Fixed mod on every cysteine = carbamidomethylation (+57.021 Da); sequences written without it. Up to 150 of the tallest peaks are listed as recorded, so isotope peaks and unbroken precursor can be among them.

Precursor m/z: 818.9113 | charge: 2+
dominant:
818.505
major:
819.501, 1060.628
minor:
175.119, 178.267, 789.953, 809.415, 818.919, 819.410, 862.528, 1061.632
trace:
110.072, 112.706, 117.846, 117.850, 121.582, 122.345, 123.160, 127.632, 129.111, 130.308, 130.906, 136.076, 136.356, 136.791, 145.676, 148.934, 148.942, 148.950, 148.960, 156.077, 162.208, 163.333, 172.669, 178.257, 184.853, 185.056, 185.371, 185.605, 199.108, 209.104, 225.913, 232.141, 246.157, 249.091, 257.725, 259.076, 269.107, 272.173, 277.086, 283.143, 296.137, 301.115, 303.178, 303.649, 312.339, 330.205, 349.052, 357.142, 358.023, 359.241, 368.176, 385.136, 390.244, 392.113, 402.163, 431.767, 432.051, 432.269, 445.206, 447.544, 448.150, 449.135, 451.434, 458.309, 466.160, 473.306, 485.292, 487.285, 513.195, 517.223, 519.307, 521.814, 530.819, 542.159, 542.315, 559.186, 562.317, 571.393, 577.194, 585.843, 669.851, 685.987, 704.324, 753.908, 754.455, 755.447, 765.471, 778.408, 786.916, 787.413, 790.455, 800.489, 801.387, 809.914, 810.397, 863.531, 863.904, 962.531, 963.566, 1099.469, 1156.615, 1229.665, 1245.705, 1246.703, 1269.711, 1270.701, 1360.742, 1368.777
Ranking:
* M(+15.99)EDGQPTPGHLVIAR: 99%
Mods: oxidation on M1 | Molecular formula: C69H113N21O23S | Calculated monoisotopic mass: 1635.8039 Da | Share of listed intensity explained: 31% | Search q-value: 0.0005 | Protein match: Methyltransferase protein (RHE_CH02423, Q2K7I5) | Position in protein: 255-269 | Species: Rhizobium etli | Measured neutral mass: 1635.808 Da
Interpreted peaks:
mz,ion
175.119,y1+
246.157,y2+
359.241,y3+
458.309,y4+
571.393,y5+
765.471,y7+
862.528,y8+
431.767,y8++
1060.628,y10+
530.819,y10++
1245.705,y12+
1360.742,y13+
277.086,b2+
392.113,b3+
449.135,b4+
577.194,b5+
521.814,y10-H2O++
585.843,y11-H2O++
259.076,b2-H2O+
385.136,b4-CH4SO+
513.195,b5-CH4SO+
559.186,b5-H2O+
249.091,a2+
786.916,precursor-CH4SO++
810.397,precursor-NH3++
199.108,int PT
283.143,int GQP
301.115,int DGQ
110.072,imm(H)
432.269,y8++ M+1
787.413,precursor-CH4SO++ M+1
863.531,y8+ M+1
1061.632,y10+ M+1
1246.703,y12+ M+1

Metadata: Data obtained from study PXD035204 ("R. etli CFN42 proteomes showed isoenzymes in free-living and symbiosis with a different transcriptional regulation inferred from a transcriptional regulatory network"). The sample derives from Rhizobium etli CFN 42. Protein digestion was performed with trypsin. Which instrument and fragmentation? LTQ and HCD.